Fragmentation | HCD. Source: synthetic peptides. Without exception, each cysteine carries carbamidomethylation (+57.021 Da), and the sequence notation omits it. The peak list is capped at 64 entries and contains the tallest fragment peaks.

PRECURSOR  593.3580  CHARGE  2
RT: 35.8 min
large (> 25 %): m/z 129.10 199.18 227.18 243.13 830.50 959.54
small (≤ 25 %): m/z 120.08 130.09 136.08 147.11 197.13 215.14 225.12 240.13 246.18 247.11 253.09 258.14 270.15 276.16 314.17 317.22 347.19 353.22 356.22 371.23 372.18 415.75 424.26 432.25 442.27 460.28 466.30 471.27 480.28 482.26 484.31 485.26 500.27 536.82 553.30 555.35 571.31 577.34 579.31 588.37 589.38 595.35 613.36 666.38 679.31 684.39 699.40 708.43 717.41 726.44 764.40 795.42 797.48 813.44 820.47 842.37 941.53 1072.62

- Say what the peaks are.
  y1 (147.11) | y2 (276.16) | y3 (347.19) | y4 (460.28) | y5 (588.37) | y6 (717.41) | y7 (830.50) | y7++ (415.75) | y8 (959.54) | y8++ (480.28) | y9 (1072.62) | y9++ (536.82) | b2 (227.18) | b3 (356.22) | b6 (726.44) | y1-H2O (129.10) | y1-NH3 (130.09) | y2-H2O (258.14) | y4-H2O (442.27) | y6-H2O (699.40) | y8-H2O (941.53) | y8-H2O++ (471.27) | b6-H2O (708.43) | a2 (199.18) | internal-LE-CO (215.14) | internal-LE-H2O (225.12) | internal-LE (243.13) | internal-LAE (314.17) | internal-LEK-H2O (353.22) | internal-LEK (371.23) | internal-ELE (372.18) | internal-LEKL (484.31) | internal-ELEK (500.27)

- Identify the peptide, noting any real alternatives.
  {"ILELEKLAEK": "very strong, 99%"}

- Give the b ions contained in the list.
  b2, b3 and b6.

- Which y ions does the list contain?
  y1, y2, y3, y4, y5, y6, y7, y8 and y9.

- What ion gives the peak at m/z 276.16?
  The peak at m/z 276.16 is the ion y2, which here means the last 2 residues (EK), charge 1+.

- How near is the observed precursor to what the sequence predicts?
  With a calculated m/z of 593.3581, the error comes to -0.2 ppm.